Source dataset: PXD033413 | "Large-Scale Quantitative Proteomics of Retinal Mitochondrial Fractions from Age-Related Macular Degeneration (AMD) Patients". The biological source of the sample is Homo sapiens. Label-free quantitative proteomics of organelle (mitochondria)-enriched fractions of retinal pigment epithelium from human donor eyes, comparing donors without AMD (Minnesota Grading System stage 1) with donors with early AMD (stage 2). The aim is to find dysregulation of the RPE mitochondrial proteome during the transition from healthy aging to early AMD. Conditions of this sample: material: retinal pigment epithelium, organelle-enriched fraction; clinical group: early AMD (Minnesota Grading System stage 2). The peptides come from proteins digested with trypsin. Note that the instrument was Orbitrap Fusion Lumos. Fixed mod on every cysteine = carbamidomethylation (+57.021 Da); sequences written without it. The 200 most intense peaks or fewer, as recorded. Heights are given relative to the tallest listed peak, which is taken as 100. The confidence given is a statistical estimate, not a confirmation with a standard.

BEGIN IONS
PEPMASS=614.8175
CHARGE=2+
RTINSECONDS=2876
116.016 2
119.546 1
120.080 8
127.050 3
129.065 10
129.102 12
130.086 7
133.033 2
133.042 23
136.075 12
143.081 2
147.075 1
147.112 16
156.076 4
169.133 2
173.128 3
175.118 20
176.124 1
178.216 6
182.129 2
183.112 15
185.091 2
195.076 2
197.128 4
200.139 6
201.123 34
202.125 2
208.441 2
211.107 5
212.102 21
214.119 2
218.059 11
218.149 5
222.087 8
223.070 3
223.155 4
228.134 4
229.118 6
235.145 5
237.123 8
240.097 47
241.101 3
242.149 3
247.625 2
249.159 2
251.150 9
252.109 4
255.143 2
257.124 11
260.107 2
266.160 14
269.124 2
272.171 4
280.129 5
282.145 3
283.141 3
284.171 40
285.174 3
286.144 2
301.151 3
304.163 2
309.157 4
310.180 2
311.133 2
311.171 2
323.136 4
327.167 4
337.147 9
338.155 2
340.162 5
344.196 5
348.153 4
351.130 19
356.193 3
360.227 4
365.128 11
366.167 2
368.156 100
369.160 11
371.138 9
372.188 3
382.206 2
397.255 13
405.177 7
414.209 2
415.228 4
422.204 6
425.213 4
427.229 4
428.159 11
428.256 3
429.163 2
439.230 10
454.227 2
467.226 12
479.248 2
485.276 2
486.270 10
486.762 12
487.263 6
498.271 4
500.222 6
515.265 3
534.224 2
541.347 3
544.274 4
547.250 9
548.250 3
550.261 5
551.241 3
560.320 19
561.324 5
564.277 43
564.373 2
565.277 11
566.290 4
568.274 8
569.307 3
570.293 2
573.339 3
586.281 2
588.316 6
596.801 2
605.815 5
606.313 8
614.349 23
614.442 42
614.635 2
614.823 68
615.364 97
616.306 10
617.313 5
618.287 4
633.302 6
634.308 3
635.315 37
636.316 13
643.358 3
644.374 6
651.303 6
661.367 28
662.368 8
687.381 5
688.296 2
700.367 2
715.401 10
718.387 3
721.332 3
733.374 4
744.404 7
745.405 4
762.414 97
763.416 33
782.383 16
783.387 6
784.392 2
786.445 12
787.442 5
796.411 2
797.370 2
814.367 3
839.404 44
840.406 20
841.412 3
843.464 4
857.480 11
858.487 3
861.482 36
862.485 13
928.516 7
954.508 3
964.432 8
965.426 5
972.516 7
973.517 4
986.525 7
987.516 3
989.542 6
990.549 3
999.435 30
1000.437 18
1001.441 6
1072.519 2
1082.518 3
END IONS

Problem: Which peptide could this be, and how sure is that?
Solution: [Gln->pyro-Glu]-QQQVTTYLHK
Est. probability: 99%

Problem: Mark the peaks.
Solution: 147.112 y1+ +K, 284.171 y2+ +H, 397.255 y3+ +L, 560.320 y4+ +Y, 661.367 y5+ +T, 762.414 y6+ +T, 861.482 y7+ +V, 989.542 y8+ +Q, 240.097 b2+ +[Gln->pyro-Glu]-QQ, 368.156 b3+ +Q, 467.226 b4+ +V, 568.274 b5+ +T, 1082.518 b9+, 129.102 y1-H2O+, 130.086 y1-NH3+, 266.160 y2-H2O+, 643.358 y5-H2O+, 744.404 y6-H2O+, 843.464 y7-H2O+, 972.516 y8-NH3+, 486.270 y8-H2O++, 486.762 y8-NH3++, 222.087 b2-H2O+, 223.070 b2-NH3+, 351.130 b3-NH3+, 550.261 b5-H2O+, 551.241 b5-NH3+, 651.303 b6-H2O+, 814.367 b7-H2O+, 212.102 a2+, 340.162 a3+, 439.230 a4+, 605.815 precursor-H2O++, 614.823 precursor++, 173.128 internal VT-CO, 183.112 internal VT-H2O, 200.139 internal QV-CO, 201.123 internal VT, 223.155 internal LH-CO, 228.134 internal QV, 251.150 internal LH, 257.124 internal QQ, 348.153 internal TTY-H2O, 356.193 internal QQV, 366.167 internal TTY, 479.248 internal TTYL, 515.265 internal TYLH, 136.075 imm Y, 202.125 internal VT iso1, 241.101 b2+ iso1, 285.174 y2+ iso1, 369.160 b3+ iso1, 487.263 y8-NH3++ iso1, 561.324 y4+ iso1, 662.368 y5+ iso1, 745.405 y6-H2O+ iso1, 763.416 y6+ iso1, 862.485 y7+ iso1, 973.517 y8-NH3+ iso1, 990.549 y8+ iso1
Probably co-isolated: EVCGFAPYER, 2+, precursor 614.27. Ions: 175.118 y1+, 229.118 b2+, 304.163 y2+, 564.277 y4+, 635.315 y5+, 782.383 y6+, 839.404 y7+, 999.435 y8+